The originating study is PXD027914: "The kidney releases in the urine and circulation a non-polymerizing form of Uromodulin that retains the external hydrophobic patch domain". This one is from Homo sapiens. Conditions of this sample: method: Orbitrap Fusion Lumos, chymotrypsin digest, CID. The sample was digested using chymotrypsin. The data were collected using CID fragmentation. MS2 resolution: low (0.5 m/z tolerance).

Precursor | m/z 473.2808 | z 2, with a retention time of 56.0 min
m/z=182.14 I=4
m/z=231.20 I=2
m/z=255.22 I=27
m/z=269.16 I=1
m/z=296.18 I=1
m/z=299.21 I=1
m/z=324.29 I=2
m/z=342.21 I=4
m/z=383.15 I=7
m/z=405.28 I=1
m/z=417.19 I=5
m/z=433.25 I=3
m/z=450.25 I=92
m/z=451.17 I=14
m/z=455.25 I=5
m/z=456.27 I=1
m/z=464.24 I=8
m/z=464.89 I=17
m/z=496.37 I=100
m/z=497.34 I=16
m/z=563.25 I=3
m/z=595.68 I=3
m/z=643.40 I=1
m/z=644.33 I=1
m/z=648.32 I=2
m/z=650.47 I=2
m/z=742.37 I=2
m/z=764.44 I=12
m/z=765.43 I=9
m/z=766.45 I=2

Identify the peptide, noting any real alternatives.
RLLIPGNY - 99%

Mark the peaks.
496.37 b4
450.25 y4
497.34 b4 isotope
451.17 y4 isotope
764.44 b7
464.24 precursor-H2O++
182.14 y1
563.25 y5
433.25 y4-NH3
650.47 b6
296.18 y2

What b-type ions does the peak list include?
b4, b6 and b7.

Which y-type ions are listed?
y1, y2, y4 and y5.

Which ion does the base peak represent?
The annotation at m/z 496.37 is b4, which stands for the first 4 residues (RLLI), charge 1+.